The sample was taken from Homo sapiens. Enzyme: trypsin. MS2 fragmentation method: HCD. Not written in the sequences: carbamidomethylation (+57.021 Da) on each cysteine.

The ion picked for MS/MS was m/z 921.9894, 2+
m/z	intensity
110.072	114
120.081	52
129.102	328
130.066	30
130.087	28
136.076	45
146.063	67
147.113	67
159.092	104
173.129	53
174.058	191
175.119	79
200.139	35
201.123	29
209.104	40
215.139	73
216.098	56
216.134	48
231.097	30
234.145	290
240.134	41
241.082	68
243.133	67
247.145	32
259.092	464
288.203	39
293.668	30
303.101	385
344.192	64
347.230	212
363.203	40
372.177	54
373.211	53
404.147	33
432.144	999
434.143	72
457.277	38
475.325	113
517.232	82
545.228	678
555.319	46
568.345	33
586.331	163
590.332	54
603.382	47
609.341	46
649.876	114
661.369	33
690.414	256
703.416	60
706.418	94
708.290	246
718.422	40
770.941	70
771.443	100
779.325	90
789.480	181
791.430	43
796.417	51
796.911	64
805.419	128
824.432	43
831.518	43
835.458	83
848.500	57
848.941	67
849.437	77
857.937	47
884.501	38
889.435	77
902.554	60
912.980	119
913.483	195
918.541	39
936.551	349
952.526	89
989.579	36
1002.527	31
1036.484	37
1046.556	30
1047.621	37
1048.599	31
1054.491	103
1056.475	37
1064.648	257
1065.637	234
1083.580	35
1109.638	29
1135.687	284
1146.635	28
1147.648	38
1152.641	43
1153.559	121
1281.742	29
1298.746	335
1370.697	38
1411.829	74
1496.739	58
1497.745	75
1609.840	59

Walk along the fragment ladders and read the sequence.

The precursor has m/z 921.9894 and charge 2+, which gives a neutral mass of 1841.964 Da.

y ladder as read from the C-terminus, with water plus a proton (19.018) as the base:
y1 147.113: +128.095 = K
y2 234.145: +87.032 = S
y3 347.230: +113.085 = L/I
y4 475.325: +128.095 = K
y5 603.382: +128.057 = Q
y6 690.414: +87.032 = S
y7 789.480: +99.066 = V
y8 936.551: +147.071 = F
y9 1064.648: +128.097 = K
y10 1135.687: +71.039 = A
y11 1298.746: +163.059 = Y
y12 1411.829: +113.083 = L/I
Last y ion to MH+: 431.14 = a gap of unknown composition

The b series is read from the N-terminus and starts from a proton (1.007):
b1 174.058: +173.051 = M with the terminal +42.01
b2 303.101: +129.043 = E
b3 432.144: +129.043 = E
b4 545.228: +113.084 = L/I
b5 708.290: +163.062 = Y
b6 779.325: +71.035 = A
b8 1054.491: +275.166 = tentatively F + K, order unknown
b9 1153.559: +99.068 = V
b? 1496.739: +343.180 = a gap of unknown composition
b? 1609.840: +113.101 = L/I
Step from the last b ion to MH+ less water: 215.12 = tentatively K + S, order unknown

Sequence matched: [Acetyl]-MEEIYAKFVSQKISK (theoretical mass 1841.960 Da). The masses do not tell L from I, so that choice is not read from the ladders.

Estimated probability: 0.99
Peak annotations: 120.081 = F immonium, 129.102 = y1-H2O, 130.087 = y1-NH3, 136.076 = Y immonium, 146.063 = a1, 147.113 = y1, 173.129 = internal-IS-CO, 174.058 = b1, 200.139 = internal-AK, 201.123 = internal-IS, 215.139 = internal-EI-CO, 216.098 = internal-SQ, 216.134 = y2-H2O, 231.097 = internal-EE-CO, 234.145 = y2, 241.082 = internal-EE-H2O, 243.133 = internal-EI, 247.145 = internal-FV, 259.092 = internal-EE, 303.101 = b2, 344.192 = internal-SQK, 347.230 = y3, 363.203 = internal-YAK, 372.177 = internal-EEI, 404.147 = a3, 432.144 = b3, 457.277 = internal-SQKI, 475.325 = y4, 517.232 = a4, 545.228 = b4, 568.345 = y10++, 603.382 = y5, 649.876 = y11++, 690.414 = y6, 706.418 = y12++, 708.290 = b5, 770.941 = y13++, 771.443 = y13++ 13C, 779.325 = b6, 789.480 = y7, 796.417 = b13-H2O++, 796.911 = b13-NH3++, 805.419 = b13++, 835.458 = y14++, 848.941 = b14++, 849.437 = b14++ 13C, 912.980 = precursor-H2O++, 913.483 = precursor-H2O++ 13C, 918.541 = y8-H2O, 936.551 = y8, 1036.484 = b8-H2O, 1047.621 = y9-NH3, 1054.491 = b8, 1064.648 = y9, 1135.687 = y10, 1153.559 = b9, 1298.746 = y11, 1411.829 = y12, 1496.739 = b12, 1497.745 = b12 13C, 1609.840 = b13